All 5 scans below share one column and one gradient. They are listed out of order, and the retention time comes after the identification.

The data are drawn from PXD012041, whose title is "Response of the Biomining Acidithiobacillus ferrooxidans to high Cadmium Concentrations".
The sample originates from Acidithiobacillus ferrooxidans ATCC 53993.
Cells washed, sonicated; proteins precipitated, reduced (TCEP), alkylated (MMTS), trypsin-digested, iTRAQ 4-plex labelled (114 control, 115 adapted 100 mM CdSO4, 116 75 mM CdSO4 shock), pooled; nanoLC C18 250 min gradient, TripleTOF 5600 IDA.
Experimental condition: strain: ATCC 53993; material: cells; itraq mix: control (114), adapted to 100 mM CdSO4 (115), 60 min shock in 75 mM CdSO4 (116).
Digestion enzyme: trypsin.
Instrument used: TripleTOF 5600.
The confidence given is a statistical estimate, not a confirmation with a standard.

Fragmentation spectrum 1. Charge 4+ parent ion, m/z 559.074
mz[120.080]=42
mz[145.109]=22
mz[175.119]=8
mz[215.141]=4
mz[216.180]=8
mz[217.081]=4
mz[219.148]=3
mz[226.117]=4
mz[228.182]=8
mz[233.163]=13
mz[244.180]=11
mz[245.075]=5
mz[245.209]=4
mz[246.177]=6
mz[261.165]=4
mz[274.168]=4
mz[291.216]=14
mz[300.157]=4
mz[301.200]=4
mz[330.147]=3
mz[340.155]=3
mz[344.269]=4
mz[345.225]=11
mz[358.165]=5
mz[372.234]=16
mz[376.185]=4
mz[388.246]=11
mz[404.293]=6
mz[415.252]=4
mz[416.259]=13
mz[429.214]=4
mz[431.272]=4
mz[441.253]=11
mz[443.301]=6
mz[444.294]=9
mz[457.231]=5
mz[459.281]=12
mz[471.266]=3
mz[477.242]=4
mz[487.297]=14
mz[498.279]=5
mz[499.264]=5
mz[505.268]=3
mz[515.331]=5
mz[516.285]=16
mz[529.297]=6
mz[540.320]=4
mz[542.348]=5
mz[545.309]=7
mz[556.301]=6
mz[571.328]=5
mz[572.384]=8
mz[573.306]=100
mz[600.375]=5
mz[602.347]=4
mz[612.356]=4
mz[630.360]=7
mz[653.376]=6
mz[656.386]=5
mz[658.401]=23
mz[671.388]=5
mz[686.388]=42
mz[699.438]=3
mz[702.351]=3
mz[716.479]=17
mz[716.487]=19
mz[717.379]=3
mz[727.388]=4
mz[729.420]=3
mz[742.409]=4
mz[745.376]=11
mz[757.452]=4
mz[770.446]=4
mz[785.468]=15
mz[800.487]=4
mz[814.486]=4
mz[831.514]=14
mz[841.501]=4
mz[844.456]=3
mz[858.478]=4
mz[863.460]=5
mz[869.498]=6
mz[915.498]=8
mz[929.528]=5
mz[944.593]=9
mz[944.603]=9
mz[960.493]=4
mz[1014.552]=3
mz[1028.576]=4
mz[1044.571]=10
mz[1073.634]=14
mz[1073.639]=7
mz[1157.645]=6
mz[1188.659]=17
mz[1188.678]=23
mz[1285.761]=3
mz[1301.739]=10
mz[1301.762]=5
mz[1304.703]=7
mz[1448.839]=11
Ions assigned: y1 +R (175.119); y3 +AV (345.225); y4 +V (444.294); y5 +K[iTRAQ4plex] (716.487); y6 +D (831.514); y6^2 (416.259); y7 +I (944.603); y8 +E (1073.639); y9 +D (1188.678); y10 +I (1301.762); y11 +F (1448.839); b1 +[iTRAQ4plex]-V (244.180); b2 +Q (372.234); b4 +SG (516.285); b5 +G (573.306); b6 +I (686.388); b7 +V (785.468); y6-NH3 (814.486); b3-H2O (441.253); b4-H2O (498.279); b4-NH3 (499.264); b8-NH3 (915.498); b9-NH3 (1028.576); a1 (216.180); a3 (431.272); a6 (658.401); DE-CO internal (217.081); DE internal (245.075); FID internal (376.185); DK[iTRAQ4plex]V internal (487.297); EIDK[iTRAQ4plex] internal (630.360); Imm-F (120.080); intact tag (145.109)
Peptide call: [iTRAQ4plex]-VQSGGIVFIDEIDK[iTRAQ4plex]VAVR, probability 99%
Eluted at 135.8 min

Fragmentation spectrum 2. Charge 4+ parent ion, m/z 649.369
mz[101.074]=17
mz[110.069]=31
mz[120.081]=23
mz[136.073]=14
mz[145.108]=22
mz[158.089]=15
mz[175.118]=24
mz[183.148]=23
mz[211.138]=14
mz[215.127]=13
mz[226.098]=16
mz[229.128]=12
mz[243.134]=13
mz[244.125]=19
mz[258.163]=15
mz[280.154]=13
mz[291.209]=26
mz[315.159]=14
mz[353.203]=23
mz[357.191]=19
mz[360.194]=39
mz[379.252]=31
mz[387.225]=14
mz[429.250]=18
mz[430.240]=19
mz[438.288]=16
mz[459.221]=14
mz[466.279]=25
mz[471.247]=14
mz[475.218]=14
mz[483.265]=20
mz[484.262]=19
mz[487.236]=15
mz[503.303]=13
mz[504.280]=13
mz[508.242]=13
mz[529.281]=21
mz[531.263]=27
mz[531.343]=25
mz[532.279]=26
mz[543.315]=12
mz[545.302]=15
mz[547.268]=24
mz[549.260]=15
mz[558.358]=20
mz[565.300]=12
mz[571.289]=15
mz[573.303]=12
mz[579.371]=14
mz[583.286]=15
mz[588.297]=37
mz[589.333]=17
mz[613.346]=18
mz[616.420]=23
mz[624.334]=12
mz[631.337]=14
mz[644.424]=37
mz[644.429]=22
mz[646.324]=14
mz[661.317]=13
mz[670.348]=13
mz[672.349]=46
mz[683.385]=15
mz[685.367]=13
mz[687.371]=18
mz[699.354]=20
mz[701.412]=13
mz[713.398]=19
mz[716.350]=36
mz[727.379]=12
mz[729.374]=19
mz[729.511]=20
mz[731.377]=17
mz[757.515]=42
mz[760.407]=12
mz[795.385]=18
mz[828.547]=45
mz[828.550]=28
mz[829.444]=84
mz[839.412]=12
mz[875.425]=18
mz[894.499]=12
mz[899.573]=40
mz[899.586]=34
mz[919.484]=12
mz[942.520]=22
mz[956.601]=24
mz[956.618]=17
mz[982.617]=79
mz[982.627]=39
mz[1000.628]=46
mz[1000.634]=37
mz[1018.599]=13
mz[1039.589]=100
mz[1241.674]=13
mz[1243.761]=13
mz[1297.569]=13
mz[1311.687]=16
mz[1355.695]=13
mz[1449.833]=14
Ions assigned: y1 +R (175.118); y3 +NA (360.194); y4 +D (475.218); y5 +I (588.297); y6 +Q (716.350); y7 +L (829.444); y8 +I (942.520); y9 +P (1039.589); y17^2 (919.484); b2 +[iTRAQ4plex]-NK[iTRAQ4plex] (531.343); b3 +I (644.429); b4 +I (757.515); b5 +A (828.550); b6 +A (899.586); b7 +T (1000.634); y1-NH3 (158.089); y2-NH3 (229.128); y5-NH3 (571.289); b7-H2O (982.627); intact tag (145.108)
Peptide call: [iTRAQ4plex]-NK[iTRAQ4plex]IIAATIENAQPILQIDNAR, probability 99%
Eluted at 127.7 min

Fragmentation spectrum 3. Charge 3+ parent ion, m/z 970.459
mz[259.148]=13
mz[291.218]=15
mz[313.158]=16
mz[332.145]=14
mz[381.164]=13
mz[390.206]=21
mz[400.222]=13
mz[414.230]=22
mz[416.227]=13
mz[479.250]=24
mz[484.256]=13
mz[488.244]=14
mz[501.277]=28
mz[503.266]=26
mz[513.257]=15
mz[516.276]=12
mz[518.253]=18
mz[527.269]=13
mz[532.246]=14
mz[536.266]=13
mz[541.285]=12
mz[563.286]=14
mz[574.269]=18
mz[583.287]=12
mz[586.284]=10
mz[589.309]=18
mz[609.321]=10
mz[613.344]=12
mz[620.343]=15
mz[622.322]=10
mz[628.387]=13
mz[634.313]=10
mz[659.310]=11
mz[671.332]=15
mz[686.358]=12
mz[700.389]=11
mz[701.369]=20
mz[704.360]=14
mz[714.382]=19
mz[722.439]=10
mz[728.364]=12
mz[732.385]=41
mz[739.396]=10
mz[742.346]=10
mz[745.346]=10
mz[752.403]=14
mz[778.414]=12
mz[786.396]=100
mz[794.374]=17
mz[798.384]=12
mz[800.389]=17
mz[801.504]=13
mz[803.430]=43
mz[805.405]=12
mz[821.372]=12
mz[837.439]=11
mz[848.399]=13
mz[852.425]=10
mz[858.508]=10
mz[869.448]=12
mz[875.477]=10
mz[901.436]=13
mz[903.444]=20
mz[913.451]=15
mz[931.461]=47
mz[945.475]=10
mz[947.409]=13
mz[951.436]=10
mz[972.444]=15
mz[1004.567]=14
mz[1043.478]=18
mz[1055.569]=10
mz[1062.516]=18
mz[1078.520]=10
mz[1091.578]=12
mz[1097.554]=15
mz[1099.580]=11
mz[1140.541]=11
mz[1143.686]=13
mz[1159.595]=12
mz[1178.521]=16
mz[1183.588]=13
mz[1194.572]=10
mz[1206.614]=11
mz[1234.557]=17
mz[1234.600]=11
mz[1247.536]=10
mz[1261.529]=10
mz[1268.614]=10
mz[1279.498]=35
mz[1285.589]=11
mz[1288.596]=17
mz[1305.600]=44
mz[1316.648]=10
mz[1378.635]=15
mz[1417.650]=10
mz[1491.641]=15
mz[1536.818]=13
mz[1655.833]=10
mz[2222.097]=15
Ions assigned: y4 (501.277); y7 +GPM (786.396); y8 +D (901.436); y9 +A (972.444); y10 +A (1043.478); y12 +C[Methylthio]S (1279.498); b1 +[iTRAQ4plex]-N (259.148); b6 (732.385); b7 +A (803.430); b8 +Q (931.461); b9 +M (1062.516); b11 +DG (1234.557); b12 +A (1305.600); y4-NH3 (484.256); y12-H2O (1261.529); y15-NH3^2 (794.374); b6-H2O (714.382); b8-H2O (913.451); b12-NH3 (1288.596)
Peptide call: [iTRAQ4plex]-NMITGAAQMDGAILVC[Methylthio]SAADGPMPQTR, probability 99%
Eluted at 201.4 min

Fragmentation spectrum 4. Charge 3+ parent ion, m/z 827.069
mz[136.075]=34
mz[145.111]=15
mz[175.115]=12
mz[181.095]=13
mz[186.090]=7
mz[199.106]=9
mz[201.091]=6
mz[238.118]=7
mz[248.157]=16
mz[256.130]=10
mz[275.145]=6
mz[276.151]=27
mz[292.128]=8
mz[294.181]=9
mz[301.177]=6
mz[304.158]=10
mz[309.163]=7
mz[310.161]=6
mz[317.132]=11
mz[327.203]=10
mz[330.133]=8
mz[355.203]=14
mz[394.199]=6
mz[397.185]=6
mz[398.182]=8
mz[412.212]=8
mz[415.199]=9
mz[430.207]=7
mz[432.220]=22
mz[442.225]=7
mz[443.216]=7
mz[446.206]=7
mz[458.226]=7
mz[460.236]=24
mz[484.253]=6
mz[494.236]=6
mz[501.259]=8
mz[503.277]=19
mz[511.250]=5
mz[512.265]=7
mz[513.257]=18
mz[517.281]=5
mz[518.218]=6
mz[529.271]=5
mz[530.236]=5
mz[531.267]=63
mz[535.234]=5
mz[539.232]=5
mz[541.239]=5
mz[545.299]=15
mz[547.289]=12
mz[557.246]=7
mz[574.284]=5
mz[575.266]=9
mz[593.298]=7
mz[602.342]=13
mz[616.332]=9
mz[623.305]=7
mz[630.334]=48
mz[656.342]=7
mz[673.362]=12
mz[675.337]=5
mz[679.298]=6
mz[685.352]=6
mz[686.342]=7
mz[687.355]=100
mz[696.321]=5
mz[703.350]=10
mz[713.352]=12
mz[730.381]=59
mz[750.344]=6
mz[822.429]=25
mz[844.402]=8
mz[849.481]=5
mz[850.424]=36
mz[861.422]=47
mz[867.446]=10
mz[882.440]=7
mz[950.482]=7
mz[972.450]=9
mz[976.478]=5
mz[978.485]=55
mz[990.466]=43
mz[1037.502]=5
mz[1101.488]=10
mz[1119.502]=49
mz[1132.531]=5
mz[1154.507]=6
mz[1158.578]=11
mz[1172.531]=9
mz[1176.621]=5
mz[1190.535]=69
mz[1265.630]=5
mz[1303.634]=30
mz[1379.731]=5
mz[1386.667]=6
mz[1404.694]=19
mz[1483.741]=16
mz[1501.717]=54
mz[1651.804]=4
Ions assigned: y2 +ER (304.158); y3 +Q (432.220); y4 +L (545.299); y5 +Q (673.362); y6 +G (730.381); y7 +M (861.422); y8 +E (990.466); y9 +E (1119.502); y10 +A (1190.535); y11 +L (1303.634); y12 +T (1404.694); y13 +P (1501.717); b1 +[iTRAQ4plex]-M (276.151); b3 +PS (460.236); b4 +A (531.267); b5 +V (630.334); b6 +G (687.355); b7 +Y (850.424); b8 +Q (978.485); y3-NH3 (415.199); y5-NH3 (656.342); y6-NH3 (713.352); y7-NH3 (844.402); y8-H2O (972.450); y9-H2O (1101.488); y10-H2O (1172.531); y12-H2O (1386.667); y13-H2O (1483.741); b3-H2O (442.225); b4-H2O (513.257); b10-H2O (1158.578); a1 (248.157); a4 (503.277); a5 (602.342); a7 (822.429); a8 (950.482); PT-H2O internal (181.095); PT internal (199.106); PSA-H2O internal (238.118); PSA internal (256.130); YQ internal (292.128); GYQP internal (446.206); Imm-Y (136.075)
Peptide call: [iTRAQ4plex]-MPSAVGYQPTLAEEMGQLQER, probability 99%
Eluted at 122.6 min

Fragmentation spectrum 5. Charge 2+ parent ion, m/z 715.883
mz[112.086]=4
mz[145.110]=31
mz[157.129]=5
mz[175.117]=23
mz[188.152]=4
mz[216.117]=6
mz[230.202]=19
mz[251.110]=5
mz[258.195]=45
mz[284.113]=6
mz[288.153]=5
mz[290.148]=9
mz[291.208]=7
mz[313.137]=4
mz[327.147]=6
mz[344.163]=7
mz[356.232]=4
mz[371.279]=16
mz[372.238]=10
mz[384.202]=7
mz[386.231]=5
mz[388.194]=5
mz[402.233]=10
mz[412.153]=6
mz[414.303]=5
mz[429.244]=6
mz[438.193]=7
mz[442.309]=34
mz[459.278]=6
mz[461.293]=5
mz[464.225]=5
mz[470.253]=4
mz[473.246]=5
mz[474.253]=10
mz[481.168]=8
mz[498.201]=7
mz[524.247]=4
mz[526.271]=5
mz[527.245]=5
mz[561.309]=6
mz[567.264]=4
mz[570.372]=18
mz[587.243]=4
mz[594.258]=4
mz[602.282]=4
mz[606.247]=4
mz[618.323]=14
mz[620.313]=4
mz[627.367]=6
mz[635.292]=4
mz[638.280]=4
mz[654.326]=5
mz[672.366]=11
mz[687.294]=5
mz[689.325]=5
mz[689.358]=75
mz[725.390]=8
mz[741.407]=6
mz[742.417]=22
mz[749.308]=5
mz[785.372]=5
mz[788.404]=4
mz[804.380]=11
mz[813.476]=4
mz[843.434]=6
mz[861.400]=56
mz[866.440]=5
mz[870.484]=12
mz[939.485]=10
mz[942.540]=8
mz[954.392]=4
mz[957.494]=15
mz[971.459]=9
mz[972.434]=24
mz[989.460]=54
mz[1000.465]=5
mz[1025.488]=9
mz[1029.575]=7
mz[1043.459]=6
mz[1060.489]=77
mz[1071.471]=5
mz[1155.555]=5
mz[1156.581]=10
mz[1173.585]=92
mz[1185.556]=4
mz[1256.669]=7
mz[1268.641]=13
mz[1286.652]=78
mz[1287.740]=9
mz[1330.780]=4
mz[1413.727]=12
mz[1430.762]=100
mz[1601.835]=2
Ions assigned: y1 +R (175.117); y2 +D (290.148); y5 +SLA (561.309); y6 +G (618.323); y7 +A (689.358); y8 +D (804.380); y9 +G (861.400); y10 +Q (989.460); y11 +A (1060.489); y12 +L (1173.585); b1 +[iTRAQ4plex]-L (258.195); b2 +L (371.279); b3 +A (442.309); b4 +Q (570.372); b6 +GD (742.417); b8 +AG (870.484); b9 +S (957.494); b12 +LAD (1256.669); y10-H2O (971.459); y10-NH3 (972.434); y11-NH3 (1043.459); y12-H2O (1155.555); y12-NH3 (1156.581); b6-NH3 (725.390); b9-H2O (939.485); a1 (230.202); parent (1430.762); Imm-R-NH3 (112.086); intact tag (145.110)
Peptide call: [iTRAQ4plex]-LLAQGDAGSLADR, probability 99%
Eluted at 67.5 min